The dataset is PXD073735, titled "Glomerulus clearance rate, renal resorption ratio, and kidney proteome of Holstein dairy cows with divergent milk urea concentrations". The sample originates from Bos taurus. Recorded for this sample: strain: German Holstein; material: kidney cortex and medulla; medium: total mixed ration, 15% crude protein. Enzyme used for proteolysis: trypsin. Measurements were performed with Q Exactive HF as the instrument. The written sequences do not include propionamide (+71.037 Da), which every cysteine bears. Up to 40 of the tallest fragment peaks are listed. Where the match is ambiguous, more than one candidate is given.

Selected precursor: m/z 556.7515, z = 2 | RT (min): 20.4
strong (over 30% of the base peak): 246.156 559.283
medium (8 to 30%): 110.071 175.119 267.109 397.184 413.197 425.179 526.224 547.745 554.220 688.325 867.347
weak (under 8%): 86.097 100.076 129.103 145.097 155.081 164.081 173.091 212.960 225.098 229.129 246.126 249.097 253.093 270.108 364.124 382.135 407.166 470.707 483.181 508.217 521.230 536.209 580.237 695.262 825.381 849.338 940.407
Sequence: ATDHEPTDAR (99%)
PTMs: none; Elemental formula: C44H69N15O19; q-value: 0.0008; Protein: Glutamyl aminopeptidase (ENPEP, Q32LQ0); Protein's organism: Bos taurus; Cleavage: one end was not made by the enzyme; Order taken from the database: P6-D8
Interpreted peaks:
  110.071 immonium H
  145.097 a2
  155.081 b2-H2O
  173.091 b2
  175.119 y1
  225.098 DH-CO internal
  229.129 y2-NH3
  246.156 y2
  249.097 HE-H2O internal
  253.093 DH internal
  267.109 HE internal
  270.108 b3-H2O
  364.124 DHE-H2O internal
  382.135 DHE internal
  397.184 a4
  407.166 b4-H2O
  413.197 y7^2
  425.179 b4
  470.707 y8^2
  483.181 TDHE internal
  521.230 y9^2
  526.224 a5
  536.209 b5-H2O
  547.745 p-H2O^2
  554.220 b5
  559.283 y5
  688.325 y6
  825.381 y7
  849.338 b8-H2O
  867.347 b8
  940.407 y8